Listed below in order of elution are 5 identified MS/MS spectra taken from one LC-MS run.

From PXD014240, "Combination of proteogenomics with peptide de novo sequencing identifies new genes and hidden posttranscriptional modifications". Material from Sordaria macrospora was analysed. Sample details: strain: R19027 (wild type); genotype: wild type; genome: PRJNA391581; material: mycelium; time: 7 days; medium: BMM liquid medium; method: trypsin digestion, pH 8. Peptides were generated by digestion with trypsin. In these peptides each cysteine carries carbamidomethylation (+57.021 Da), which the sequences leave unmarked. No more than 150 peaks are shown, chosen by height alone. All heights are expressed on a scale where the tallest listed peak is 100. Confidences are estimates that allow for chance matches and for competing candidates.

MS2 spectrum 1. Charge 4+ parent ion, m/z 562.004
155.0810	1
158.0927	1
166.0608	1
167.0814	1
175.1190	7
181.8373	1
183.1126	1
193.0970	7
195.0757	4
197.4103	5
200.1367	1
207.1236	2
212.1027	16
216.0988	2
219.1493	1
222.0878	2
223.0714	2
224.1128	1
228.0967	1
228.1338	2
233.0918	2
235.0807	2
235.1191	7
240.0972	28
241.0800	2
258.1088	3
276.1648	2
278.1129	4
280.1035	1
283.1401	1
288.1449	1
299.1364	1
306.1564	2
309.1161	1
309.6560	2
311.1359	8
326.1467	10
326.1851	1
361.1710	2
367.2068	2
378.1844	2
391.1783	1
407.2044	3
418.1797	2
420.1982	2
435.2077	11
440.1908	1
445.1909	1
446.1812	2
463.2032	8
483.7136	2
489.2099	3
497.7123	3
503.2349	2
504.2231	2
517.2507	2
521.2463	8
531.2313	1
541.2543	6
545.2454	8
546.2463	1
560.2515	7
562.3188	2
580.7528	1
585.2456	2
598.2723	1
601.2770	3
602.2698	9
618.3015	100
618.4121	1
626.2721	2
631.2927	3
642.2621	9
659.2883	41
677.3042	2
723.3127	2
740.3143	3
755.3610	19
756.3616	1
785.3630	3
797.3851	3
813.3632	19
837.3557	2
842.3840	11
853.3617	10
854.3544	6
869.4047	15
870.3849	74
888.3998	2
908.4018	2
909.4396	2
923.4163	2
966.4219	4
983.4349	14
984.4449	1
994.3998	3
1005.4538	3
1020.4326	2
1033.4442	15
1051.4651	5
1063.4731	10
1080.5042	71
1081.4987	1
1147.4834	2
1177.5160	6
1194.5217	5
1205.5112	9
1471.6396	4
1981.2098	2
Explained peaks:
| m/z | ion |
|---|---|
| 155.0810 | internal-GP |
| 158.0927 | y1-NH3 |
| 175.1190 | y1 |
| 207.1236 | internal-PH-CO |
| 212.1027 | internal-NP |
| 235.1191 | internal-PH |
| 240.0972 | b2-H2O |
| 241.0800 | b2-NH3 |
| 258.1088 | b2 |
| 276.1648 | y2 |
| 278.1129 | internal-YN |
| 306.1564 | internal-APH |
| 309.6560 | y5++ |
| 311.1359 | b3-H2O |
| 326.1467 | internal-NPN |
| 378.1844 | y6++ |
| 407.2044 | y3 |
| 435.2077 | y7++ |
| 440.1908 | internal-NPNN |
| 463.2032 | internal-PNNH |
| 483.7136 | y8-NH3++ |
| 489.2099 | internal-YNPN |
| 503.2349 | y4-H2O |
| 504.2231 | y4-NH3 |
| 521.2463 | y4 |
| 545.2454 | b5-H2O |
| 546.2463 | b5-H2O M+1 |
| 601.2770 | y5-NH3 |
| 602.2698 | b6-H2O |
| 618.3015 | y5 |
| 659.2883 | b7-H2O |
| 677.3042 | b7 |
| 755.3610 | y6 |
| 756.3616 | y6 M+1 |
| 813.3632 | y15++ |
| 854.3544 | b17-NH3++ |
| 869.4047 | y7 |
| 870.3849 | b10-H2O |
| 888.3998 | b10 |
| 966.4219 | y8-NH3 |
| 983.4349 | y8 |
| 984.4449 | y8 M+1 |
| 1033.4442 | b11-H2O |
| 1051.4651 | b11 |
| 1063.4731 | y9-NH3 |
| 1080.5042 | y9 |
| 1081.4987 | y9 M+1 |
| 1147.4834 | b12-H2O |
| 1177.5160 | y10-NH3 |
| 1194.5217 | y10 |
| 1471.6396 | y13 |
Call: EQAPHGGPGGYNPNNHPNMTR, 0.99
Order not shown by the fragments: E1-Q2, A3-G6

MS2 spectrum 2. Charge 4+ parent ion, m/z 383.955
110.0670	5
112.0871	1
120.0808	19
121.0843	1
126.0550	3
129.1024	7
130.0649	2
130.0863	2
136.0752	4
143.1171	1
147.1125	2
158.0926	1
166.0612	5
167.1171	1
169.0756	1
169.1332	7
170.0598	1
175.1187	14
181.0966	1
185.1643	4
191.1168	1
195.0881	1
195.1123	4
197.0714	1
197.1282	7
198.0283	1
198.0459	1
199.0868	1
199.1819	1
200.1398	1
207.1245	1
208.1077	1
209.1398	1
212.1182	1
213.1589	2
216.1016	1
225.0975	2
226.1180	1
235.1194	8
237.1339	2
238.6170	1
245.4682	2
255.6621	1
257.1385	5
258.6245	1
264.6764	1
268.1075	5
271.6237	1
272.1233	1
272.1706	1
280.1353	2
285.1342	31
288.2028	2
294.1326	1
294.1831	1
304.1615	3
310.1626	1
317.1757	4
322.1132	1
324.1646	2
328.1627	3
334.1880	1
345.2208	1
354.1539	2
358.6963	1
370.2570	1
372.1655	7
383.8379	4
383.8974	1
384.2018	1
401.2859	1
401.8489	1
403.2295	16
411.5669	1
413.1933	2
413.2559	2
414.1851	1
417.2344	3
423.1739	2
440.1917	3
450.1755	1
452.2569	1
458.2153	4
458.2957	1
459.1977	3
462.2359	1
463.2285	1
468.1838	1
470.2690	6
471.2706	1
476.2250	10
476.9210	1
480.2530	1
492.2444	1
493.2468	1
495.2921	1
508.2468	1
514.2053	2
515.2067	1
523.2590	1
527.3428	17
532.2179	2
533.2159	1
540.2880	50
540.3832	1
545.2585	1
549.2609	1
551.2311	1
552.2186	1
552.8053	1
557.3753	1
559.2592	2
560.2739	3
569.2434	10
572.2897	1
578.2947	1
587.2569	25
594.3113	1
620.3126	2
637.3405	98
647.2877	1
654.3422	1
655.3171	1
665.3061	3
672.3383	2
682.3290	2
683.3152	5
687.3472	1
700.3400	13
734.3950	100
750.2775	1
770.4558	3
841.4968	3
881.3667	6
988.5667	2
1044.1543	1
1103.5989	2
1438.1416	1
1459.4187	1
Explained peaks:
| m/z | ion |
|---|---|
| 112.0871 | immonium R-NH3 |
| 120.0808 | immonium F |
| 121.0843 | immonium F M+1 |
| 158.0926 | y1-NH3 |
| 167.1171 | internal-PP-CO |
| 169.1332 | internal-VP-CO |
| 175.1187 | y1 |
| 185.1643 | internal-IV-CO |
| 195.1123 | internal-PP |
| 197.1282 | internal-VP |
| 207.1245 | internal-PH-CO |
| 209.1398 | internal-HV-CO |
| 213.1589 | internal-IV |
| 225.0975 | internal-HS |
| 235.1194 | internal-PH |
| 237.1339 | internal-HV |
| 245.4682 | y6+++ |
| 257.1385 | a2 |
| 285.1342 | b2 |
| 294.1326 | b5++ |
| 294.1831 | internal-VPP |
| 304.1615 | y2 |
| 334.1880 | internal-PHV |
| 354.1539 | b3-H2O |
| 358.6963 | y6-H2O++ |
| 372.1655 | b3 |
| 403.2295 | y3 |
| 417.2344 | y7++ |
| 440.1917 | internal-HSSQ |
| 459.1977 | b4 |
| 463.2285 | internal-PHVE |
| 523.2590 | y4-NH3 |
| 540.2880 | y4 |
| 559.2592 | a5 |
| 569.2434 | b5-H2O |
| 587.2569 | b5 |
| 620.3126 | y5-NH3 |
| 637.3405 | y5 |
| 682.3290 | b6-H2O |
| 683.3152 | b6-NH3 |
| 700.3400 | b6 |
| 734.3950 | y6 |
Call: FHSSQIVPPHVER, 0.99
Order not shown by the fragments: F1-H2

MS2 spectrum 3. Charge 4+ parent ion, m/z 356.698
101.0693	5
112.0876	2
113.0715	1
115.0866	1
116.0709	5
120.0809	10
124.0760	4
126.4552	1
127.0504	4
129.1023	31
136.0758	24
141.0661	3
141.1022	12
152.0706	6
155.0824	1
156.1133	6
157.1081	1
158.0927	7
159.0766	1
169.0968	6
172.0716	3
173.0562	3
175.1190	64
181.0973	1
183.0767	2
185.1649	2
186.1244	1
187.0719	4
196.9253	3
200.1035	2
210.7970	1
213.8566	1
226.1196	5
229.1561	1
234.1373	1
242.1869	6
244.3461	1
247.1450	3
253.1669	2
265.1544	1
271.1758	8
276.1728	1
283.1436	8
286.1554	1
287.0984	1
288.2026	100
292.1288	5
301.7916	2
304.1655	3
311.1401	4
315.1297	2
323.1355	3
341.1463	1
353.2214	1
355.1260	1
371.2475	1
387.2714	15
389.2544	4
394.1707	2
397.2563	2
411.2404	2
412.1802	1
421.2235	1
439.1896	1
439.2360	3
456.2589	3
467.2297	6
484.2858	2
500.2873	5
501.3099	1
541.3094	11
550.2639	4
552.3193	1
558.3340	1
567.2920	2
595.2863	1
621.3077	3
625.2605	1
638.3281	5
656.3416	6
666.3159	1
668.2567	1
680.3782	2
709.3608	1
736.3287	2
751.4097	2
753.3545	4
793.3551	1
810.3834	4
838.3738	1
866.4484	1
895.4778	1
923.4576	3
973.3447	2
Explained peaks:
| m/z | ion |
|---|---|
| 101.0693 | immonium Q |
| 112.0876 | immonium R-NH3 |
| 120.0809 | immonium F |
| 136.0758 | immonium Y |
| 157.1081 | y1-H2O |
| 158.0927 | y1-NH3 |
| 159.0766 | internal-AD-CO |
| 172.0716 | internal-GN |
| 173.0562 | internal-DG |
| 175.1190 | y1 |
| 186.1244 | b3-H2O++ |
| 187.0719 | internal-AD |
| 200.1035 | internal-QA |
| 242.1869 | b2 |
| 271.1758 | y2-NH3 |
| 276.1728 | internal-KF |
| 283.1436 | internal-FY-CO |
| 287.0984 | internal-DGN |
| 288.2026 | y2 |
| 292.1288 | internal-YQ |
| 311.1401 | internal-FY |
| 315.1297 | internal-QAD |
| 371.2475 | b3-H2O |
| 387.2714 | y3 |
| 389.2544 | b3 |
| 439.2360 | internal-KFY |
| 484.2858 | y4-NH3 |
| 501.3099 | y4 |
| 541.3094 | y5-NH3 |
| 552.3193 | b4 |
| 558.3340 | y5 |
| 567.2920 | internal-KFYQ |
| 656.3416 | y6-NH3 |
| 680.3782 | b5 |
| 751.4097 | b6 |
| 866.4484 | b7 |
| 923.4576 | b8 |
Call: IKFYQADGNVLR, 0.98
Order not shown by the fragments: I1-K2

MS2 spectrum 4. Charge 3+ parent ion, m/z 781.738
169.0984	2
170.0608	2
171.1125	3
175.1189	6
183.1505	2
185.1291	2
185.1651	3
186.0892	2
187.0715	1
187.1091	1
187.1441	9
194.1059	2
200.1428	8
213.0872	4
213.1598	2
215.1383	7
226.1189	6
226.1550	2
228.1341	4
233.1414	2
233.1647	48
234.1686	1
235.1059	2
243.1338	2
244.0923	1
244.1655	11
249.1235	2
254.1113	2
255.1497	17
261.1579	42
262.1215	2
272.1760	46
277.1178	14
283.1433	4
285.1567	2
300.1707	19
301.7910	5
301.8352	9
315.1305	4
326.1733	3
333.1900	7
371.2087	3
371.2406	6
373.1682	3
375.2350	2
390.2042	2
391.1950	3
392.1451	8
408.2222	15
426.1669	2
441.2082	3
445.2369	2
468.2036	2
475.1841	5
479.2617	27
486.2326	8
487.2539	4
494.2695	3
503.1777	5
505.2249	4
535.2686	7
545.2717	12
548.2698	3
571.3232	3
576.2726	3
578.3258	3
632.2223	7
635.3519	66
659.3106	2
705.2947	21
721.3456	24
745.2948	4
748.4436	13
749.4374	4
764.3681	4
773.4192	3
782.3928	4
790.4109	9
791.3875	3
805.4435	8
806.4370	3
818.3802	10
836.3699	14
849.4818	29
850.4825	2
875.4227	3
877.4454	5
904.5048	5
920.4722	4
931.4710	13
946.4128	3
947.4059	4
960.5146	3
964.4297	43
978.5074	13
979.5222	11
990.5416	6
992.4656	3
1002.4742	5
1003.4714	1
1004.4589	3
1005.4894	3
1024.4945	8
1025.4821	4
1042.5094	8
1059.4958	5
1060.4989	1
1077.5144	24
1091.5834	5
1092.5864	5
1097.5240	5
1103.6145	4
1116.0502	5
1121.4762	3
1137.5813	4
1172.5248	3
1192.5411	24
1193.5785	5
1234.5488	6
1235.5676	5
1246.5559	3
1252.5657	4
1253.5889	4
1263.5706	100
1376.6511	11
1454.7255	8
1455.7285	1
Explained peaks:
| m/z | ion |
|---|---|
| 228.1341 | internal-GVA |
| 233.1647 | a2 |
| 234.1686 | a2 M+1 |
| 244.0923 | internal-DAG |
| 261.1579 | b2 |
| 315.1305 | internal-DAGA |
| 390.2042 | b3 |
| 391.1950 | y3-NH3 |
| 392.1451 | internal-FED |
| 408.2222 | y3 |
| 479.2617 | y4 |
| 505.2249 | b4 |
| 548.2698 | a5 |
| 576.2726 | b5 |
| 578.3258 | y5 |
| 635.3519 | y6 |
| 748.4436 | y7 |
| 849.4818 | y8 |
| 850.4825 | y8 M+1 |
| 960.5146 | y9-H2O |
| 978.5074 | y9 |
| 1004.4589 | b10 |
| 1091.5834 | y10 |
| 1092.5864 | y10 M+1 |
| 1234.5488 | b12-H2O |
| 1235.5676 | b12-NH3 |
| 1252.5657 | b12 |
| 1454.7255 | y13 |
| 1455.7285 | y13 M+1 |
Call: IFEDAGAGKDFTLETIGVAFNK, 0.90
Order not shown by the fragments: I1-F2, G6-K9, F11-T12, F20-K22

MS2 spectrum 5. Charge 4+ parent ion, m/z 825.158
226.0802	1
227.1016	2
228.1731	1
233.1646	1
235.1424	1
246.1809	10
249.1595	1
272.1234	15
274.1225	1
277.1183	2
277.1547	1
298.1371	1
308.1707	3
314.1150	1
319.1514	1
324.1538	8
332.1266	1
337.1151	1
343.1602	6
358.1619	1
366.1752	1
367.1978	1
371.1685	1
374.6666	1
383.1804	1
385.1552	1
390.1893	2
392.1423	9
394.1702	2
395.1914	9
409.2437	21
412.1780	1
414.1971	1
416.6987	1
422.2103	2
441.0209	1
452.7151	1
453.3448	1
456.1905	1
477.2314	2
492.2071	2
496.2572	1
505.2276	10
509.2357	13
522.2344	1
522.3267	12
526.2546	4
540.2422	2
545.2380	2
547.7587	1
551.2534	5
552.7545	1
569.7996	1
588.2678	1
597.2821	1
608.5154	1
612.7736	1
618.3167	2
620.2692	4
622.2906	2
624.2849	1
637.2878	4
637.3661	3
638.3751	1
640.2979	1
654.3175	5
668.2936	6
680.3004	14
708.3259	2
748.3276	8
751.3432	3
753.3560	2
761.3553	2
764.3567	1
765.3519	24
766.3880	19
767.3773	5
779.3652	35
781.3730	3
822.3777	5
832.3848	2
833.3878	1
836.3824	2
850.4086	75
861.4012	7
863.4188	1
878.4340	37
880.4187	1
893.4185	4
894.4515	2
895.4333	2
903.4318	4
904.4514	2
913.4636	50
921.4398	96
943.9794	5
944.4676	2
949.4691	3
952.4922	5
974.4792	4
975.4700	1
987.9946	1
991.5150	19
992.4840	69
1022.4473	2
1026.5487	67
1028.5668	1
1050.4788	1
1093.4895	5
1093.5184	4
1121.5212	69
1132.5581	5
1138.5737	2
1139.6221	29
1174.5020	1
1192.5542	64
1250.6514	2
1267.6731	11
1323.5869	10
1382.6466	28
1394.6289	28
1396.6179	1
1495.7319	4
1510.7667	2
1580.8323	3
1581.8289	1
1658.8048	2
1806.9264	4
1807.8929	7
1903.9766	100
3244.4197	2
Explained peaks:
| m/z | ion |
|---|---|
| 227.1016 | internal-PE |
| 246.1809 | y2 |
| 249.1595 | internal-IY-CO |
| 272.1234 | internal-AAE |
| 274.1225 | internal-AMA |
| 277.1183 | internal-FE |
| 277.1547 | internal-IY |
| 298.1371 | internal-PEA |
| 308.1707 | b3 |
| 314.1150 | internal-EAM-H2O |
| 324.1538 | internal-PPE |
| 332.1266 | internal-EAM |
| 343.1602 | internal-VNE |
| 358.1619 | internal-EEV |
| 371.1685 | internal-NQQ |
| 390.1893 | b7++ |
| 392.1423 | internal-FED |
| 395.1914 | internal-APPE |
| 409.2437 | y3 |
| 416.6987 | b8-H2O++ |
| 422.2103 | b4 |
| 452.7151 | b9-NH3++ |
| 505.2276 | internal-LFED |
| 509.2357 | internal-PPEAN |
| 522.3267 | y4 |
| 540.2422 | internal-PEANQ |
| 551.2534 | b5 |
| 552.7545 | b11-NH3++ |
| 588.2678 | b12-NH3++ |
| 637.2878 | internal-PPEANQ |
| 637.3661 | y5 |
| 638.3751 | y5 M+1 |
| 668.2936 | internal-PEANQQ |
| 680.3004 | b6 |
| 761.3553 | b7-H2O |
| 766.3880 | y6 |
| 779.3652 | b7 |
| 832.3848 | b8-H2O |
| 833.3878 | b8-H2O M+1 |
| 850.4086 | b8 |
| 903.4318 | b9-H2O |
| 913.4636 | y7 |
| 921.4398 | b9 |
| 943.9794 | y16-NH3++ |
| 952.4922 | y16++ |
| 974.4792 | b10-H2O |
| 987.9946 | y17++ |
| 992.4840 | b10 |
| 1026.5487 | y8 |
| 1093.5184 | a11 |
| 1121.5212 | b11 |
| 1139.6221 | y9 |
| 1192.5542 | b12 |
| 1250.6514 | y10-NH3 |
| 1267.6731 | y10 |
| 1323.5869 | b13 |
| 1394.6289 | b14 |
| 1495.7319 | y27++ |
| 1580.8323 | y13 |
| 1581.8289 | y13 M+1 |
| 1806.9264 | y15 |
| 1903.9766 | y16 |
Call: AHVNEEVAAAEAMAPPEANQQILFEDIYVK, 0.99
Order not shown by the fragments: A1-V3, P16-E17, A18-Q20, V29-K30